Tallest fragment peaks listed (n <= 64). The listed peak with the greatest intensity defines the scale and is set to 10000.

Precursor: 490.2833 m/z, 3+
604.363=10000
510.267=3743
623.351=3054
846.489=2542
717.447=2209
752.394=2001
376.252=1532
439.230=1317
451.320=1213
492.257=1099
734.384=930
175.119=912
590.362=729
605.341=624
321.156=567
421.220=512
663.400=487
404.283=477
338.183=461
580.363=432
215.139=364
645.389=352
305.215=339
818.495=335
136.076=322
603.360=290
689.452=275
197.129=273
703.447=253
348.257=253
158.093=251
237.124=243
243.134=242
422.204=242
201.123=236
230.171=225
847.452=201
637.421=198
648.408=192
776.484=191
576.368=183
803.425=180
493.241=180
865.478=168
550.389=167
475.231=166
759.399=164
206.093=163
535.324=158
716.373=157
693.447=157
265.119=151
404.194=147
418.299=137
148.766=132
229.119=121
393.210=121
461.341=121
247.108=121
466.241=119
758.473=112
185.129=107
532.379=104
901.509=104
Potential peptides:
1) [+304.2071]-ALDIEIATYR - low, 50%
2) [+304.2071]-ALDLEIATYR - low, 50%
Mass alone cannot separate the I and L versions.
Identified fragments (top candidate): 136.076 is immonium Y; 158.093 is y_1-17; 175.119 is y_1; 185.129 is IA internal; 201.123 is LD-28 internal; 215.139 is IE-28 internal; 229.119 is LD internal; 237.124 is TY-28 internal; 243.134 is IE internal; 247.108 is TY-18 internal; 265.119 is TY internal; 305.215 is whole tag; 321.156 is y_2-17; 338.183 is y_2; 348.257 is a_1; 376.252 is b_1; 421.220 is y_3-18; 422.204 is y_3-17; 439.230 is y_3; 461.341 is a_2; 492.257 is y_4-18; 493.241 is y_4-17; 510.267 is y_4; 576.368 is a_3; 604.363 is b_3; 605.341 is y_5-18; 623.351 is y_5; 689.452 is a_4; 717.447 is b_4; 734.384 is y_6-18; 752.394 is y_6; 818.495 is a_5; 846.489 is b_5; 865.478 is y_7

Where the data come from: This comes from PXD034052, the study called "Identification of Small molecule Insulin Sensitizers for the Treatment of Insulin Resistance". The sample derives from Mus musculus. Conditions of this sample: multiplex: pooled TMTpro-16plex channels of mixed experimental conditions. The protein sample was treated with trypsin for digestion. Which instrument and fragmentation? Orbitrap Eclipse and HCD.